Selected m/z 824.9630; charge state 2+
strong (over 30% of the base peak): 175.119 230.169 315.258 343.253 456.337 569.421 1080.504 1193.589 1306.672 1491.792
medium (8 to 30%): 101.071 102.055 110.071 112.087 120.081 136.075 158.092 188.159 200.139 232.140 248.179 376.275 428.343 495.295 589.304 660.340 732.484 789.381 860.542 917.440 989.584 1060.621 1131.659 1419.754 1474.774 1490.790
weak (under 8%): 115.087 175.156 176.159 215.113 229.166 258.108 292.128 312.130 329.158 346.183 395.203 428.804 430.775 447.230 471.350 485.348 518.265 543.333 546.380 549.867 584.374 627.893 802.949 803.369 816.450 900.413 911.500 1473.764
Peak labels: 230.17 is intact tag, 343.25 is b1, 456.34 is b2, 569.42 is b3, 1306.67 is y12, 1193.59 is y11, 315.26 is a1, 175.12 is y1, 1080.50 is y10, 660.34 is y7, 136.08 is imm(Y), 732.48 is b4, 917.44 is y9, 789.38 is y8, 989.58 is b6, 1060.62 is b7, 428.34 is a2, 158.09 is y1-NH3, 232.14 is y2, 860.54 is b5, 101.07 is imm(Q), 102.06 is imm(E), 112.09 is imm(R-NH3), 589.30 is y6, 1131.66 is b8, 329.16 is y3-NH3, 816.45 is precursor-NH3++, 215.11 is y2-NH3, 518.27 is y5, 292.13 is int(YQ), 447.23 is y4, 900.41 is y9-NH3, 258.11 is int(QE), 346.18 is y3
Top candidate: (+229.16)-LILYQEAAATNGR
Confidence: 0.99
Not ruled out: none
Chemical formula: C70[13C]4H122N19[15N]O22
Matched intensity: 73%
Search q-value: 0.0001
From protein: Nucleoporin NDC1 (NDC1, Q9BTX1)
Residues: 380-392
Taxon: Homo sapiens
Measured neutral mass: 1647.911 Da
Order not fixed by the main ion series: none

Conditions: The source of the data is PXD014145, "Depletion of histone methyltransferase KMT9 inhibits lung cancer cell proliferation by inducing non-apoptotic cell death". The sample was taken from Homo sapiens. The sample: strain: A549; material: cells; time: 3 days after transfection; medium: DMEM with 10% fetal calf serum; mixed conditions: siControl and siKMT9alpha knock-down, 4 replicates each. Cleaved with trypsin. Run on Q Exactive, fragmented with HCD.